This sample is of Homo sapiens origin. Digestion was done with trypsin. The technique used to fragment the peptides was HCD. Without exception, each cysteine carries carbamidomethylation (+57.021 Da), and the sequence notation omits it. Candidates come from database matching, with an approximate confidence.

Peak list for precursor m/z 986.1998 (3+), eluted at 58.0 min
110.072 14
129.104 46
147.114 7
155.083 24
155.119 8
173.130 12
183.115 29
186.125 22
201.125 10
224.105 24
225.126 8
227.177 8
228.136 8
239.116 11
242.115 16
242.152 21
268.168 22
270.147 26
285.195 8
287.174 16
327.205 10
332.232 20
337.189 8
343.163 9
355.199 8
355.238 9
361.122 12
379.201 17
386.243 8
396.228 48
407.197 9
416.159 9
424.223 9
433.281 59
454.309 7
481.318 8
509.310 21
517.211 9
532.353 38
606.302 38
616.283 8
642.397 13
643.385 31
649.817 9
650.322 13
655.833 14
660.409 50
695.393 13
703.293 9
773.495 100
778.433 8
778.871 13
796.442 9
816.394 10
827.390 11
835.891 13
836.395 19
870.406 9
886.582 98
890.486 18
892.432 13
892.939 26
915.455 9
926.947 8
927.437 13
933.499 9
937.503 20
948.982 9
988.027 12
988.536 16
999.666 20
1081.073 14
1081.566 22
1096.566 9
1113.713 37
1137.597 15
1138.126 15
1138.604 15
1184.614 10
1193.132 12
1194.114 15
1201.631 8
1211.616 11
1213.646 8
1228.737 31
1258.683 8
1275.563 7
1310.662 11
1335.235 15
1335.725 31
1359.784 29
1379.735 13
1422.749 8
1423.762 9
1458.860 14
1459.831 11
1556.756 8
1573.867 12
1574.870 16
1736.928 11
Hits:
  ISSPGLQLWTHYDVMDNLLIQVTGKK (prob. 0.99)
Modifications: none
Matched intensity: 70%
Fragment ions: 110.072 = imm. H | 129.104 = y_1-H2O | 147.114 = y_1 | 155.083 = internal PG | 173.130 = a_2 | 183.115 = b_2-H2O | 186.125 = internal GK | 201.125 = b_2 | 224.105 = internal SPG-H2O | 227.177 = internal LL | 228.136 = internal NL | 239.116 = internal TH | 242.115 = internal SPG | 242.152 = internal LQ | 268.168 = internal PGL | 270.147 = b_3-H2O | 287.174 = internal TGK | 332.232 = y_3 | 343.163 = internal DNL | 355.199 = internal SPGL | 355.238 = internal LQL | 361.122 = internal MDN | 386.243 = internal VTGK | 396.228 = internal PGLQ | 416.159 = internal HYD | 424.223 = b_5-H2O | 433.281 = y_4 | 454.309 = internal NLLI | 509.310 = internal PGLQL | 517.211 = internal THYD | 532.353 = y_5 | 642.397 = y_6-H2O | 643.385 = y_6-NH3 | 660.409 = y_6 | 695.393 = internal PGLQLW | 773.495 = y_7 | 778.433 = y_14-H2O++ | 886.582 = y_8 | 890.486 = y_23+++ | 937.503 = y_16++ | 988.027 = y_17++ | 988.536 = y_17++ 13C | 999.666 = y_9 | 1081.073 = y_18++ | 1081.566 = y_18++ 13C | 1113.713 = y_10 | 1137.597 = y_19++ | 1193.132 = y_20-NH3++ | 1201.631 = y_20++ | 1228.737 = y_11 | 1335.235 = y_23++ | 1359.784 = y_12 | 1458.860 = y_13 | 1573.867 = y_14 | 1574.870 = y_14 13C | 1736.928 = y_15